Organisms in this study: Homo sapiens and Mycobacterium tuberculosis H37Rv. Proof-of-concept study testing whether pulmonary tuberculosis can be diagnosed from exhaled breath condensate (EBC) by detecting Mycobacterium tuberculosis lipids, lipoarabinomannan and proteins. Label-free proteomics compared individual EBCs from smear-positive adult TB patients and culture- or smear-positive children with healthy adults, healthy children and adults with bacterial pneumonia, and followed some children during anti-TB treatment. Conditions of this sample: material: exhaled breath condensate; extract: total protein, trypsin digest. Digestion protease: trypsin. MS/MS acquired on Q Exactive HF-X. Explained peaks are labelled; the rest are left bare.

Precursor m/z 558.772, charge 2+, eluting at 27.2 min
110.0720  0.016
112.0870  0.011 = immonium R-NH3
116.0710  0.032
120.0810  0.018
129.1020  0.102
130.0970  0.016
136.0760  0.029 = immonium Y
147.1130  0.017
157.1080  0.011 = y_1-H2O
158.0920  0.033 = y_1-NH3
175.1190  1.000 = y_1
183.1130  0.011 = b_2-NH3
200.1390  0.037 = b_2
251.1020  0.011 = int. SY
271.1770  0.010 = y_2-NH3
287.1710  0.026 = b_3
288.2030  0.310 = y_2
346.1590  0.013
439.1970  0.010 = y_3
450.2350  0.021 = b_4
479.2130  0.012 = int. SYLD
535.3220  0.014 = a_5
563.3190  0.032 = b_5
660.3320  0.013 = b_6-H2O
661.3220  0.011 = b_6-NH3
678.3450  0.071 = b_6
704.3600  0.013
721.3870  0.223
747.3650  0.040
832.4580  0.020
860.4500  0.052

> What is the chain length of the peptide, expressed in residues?
Peptide length = 9 residues.

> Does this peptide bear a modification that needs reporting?
Yes. What should be reported: trioxidation on C7.

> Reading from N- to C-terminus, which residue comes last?
R = arginine.

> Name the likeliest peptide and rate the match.
KASYLDC(+47.98)IR
Posterior probability: 90%